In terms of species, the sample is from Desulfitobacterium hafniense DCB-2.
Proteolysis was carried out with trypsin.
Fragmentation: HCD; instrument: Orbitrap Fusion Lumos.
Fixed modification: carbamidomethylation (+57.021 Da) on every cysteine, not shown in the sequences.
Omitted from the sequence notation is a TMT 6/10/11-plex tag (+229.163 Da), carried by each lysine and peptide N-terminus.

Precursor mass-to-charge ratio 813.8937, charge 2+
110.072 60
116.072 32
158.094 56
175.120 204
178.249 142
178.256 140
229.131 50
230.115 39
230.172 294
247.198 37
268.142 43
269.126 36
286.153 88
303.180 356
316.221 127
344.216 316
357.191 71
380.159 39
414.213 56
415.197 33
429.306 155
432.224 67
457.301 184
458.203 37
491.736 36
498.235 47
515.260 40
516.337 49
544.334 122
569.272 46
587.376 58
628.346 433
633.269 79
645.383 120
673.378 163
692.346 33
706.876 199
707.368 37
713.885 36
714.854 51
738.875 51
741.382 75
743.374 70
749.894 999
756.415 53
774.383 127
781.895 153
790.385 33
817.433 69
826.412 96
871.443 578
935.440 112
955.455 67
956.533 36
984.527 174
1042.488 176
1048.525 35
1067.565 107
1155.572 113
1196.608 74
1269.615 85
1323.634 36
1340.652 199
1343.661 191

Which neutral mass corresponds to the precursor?
1625.773 Da, where the mass equals 2 times (m/z − 1.00728).

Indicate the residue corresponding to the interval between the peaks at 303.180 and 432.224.
The difference is 129.044, which corresponds to glutamate (E), residue mass 129.043.

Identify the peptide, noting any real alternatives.
NLSEM[+15.9949]DLM[+15.9949]EQR, 99%

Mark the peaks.
y1-17 at 158.094 | y1 at 175.120 | cleaved tag at 230.172 | y2-17 at 286.153 | y2 at 303.180 | a1 at 316.221 | b1 at 344.216 | y3-18 at 414.213 | y3-17 at 415.197 | a2 at 429.306 | y3 at 432.224 | b2 at 457.301 | y4-64 at 515.260 | a3 at 516.337 | b3 at 544.334 | y5-64 at 628.346 | a4 at 645.383 | b4 at 673.378 | y5 at 692.346 | y6-64 at 743.374 | b5-64 at 756.415 | prec-64^2+ at 781.895 | b6-64 at 871.443 | b6 at 935.440 | b7-64 at 984.527 | b7 at 1048.525

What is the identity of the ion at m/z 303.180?
m/z 303.180, ion y2, the last 2 residues (QR), charge 1+.